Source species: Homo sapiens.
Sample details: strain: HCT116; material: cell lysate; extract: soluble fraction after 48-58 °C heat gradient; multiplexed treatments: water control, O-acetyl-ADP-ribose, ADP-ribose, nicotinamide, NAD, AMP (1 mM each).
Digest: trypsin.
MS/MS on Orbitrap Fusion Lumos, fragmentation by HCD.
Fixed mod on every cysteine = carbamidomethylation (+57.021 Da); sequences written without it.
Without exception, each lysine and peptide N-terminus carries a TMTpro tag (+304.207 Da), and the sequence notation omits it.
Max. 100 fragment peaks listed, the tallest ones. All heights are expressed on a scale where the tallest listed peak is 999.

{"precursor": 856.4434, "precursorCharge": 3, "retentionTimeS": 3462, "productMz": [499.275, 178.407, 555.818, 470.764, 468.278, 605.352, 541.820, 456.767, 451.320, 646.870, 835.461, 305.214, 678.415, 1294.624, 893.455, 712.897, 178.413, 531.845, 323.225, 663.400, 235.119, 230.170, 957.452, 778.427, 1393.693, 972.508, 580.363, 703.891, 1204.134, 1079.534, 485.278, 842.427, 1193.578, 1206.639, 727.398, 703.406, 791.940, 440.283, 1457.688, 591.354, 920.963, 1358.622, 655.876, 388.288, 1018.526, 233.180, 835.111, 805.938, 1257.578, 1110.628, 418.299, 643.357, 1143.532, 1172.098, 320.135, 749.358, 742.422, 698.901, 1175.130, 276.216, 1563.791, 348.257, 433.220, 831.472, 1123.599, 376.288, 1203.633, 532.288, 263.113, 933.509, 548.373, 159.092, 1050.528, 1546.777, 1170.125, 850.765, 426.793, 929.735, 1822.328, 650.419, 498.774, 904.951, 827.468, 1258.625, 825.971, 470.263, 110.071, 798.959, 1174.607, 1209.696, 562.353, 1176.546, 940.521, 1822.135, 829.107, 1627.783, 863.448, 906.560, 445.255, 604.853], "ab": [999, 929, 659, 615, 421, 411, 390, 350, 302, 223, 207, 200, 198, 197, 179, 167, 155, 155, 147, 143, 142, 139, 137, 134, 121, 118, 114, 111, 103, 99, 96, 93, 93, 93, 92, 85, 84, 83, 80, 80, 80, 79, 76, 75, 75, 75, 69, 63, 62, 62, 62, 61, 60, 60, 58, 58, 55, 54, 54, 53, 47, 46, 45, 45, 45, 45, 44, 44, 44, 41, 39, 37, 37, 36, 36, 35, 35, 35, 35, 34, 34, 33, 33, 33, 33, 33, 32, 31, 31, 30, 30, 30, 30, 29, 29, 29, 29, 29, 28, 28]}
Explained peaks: 451.32 [y1 +K]; 580.36 [y2 +E]; 727.40 [y3 +M[Oxidation]]; 842.43 [y4 +D]; 957.45 [y5 +D]; 1143.53 [y6 +W]; 1257.58 [y7 +N]; 1358.62 [y8 +T]; 1050.53 [y15(2+)]; 468.28 [b1 +Y]; 678.42 [b3 +PI]; 1209.70 [b8]; 605.35 [b8(2+)]; 655.88 [b9(2+) +T]; 712.90 [b10(2+) +N]; 805.94 [b11(2+) +W]; 863.45 [b12(2+) +D]; 920.96 [b13(2+) +D]; 562.35 [y2-18]; 663.40 [y3-64]; 778.43 [y4-64]; 893.46 [y5-64]; 1079.53 [y6-64]; 1193.58 [y7-64]; 1294.62 [y8-64]; 1018.53 [y15-64(2+)]; 646.87 [b9-18(2+)]; 703.89 [b10-18(2+)]; 440.28 [a1]; 650.42 [a3]; 835.11 [precursor-64(3+)]; 850.77 [precursor-17(3+)]; 110.07 [immonium H]; 159.09 [immonium W]; 305.21 [whole tag]
Top hit: YPIE[Dehydrated]HGIITNWDDM[Oxidation]EK
Estimated confidence: good
Mods: dehydration on E4 and oxidation on M14
Molecular formula: C104[13C]14H177N23[15N]4O34S
Theoretical neutral mass: 2566.3023 Da
Intensity explained: 36%
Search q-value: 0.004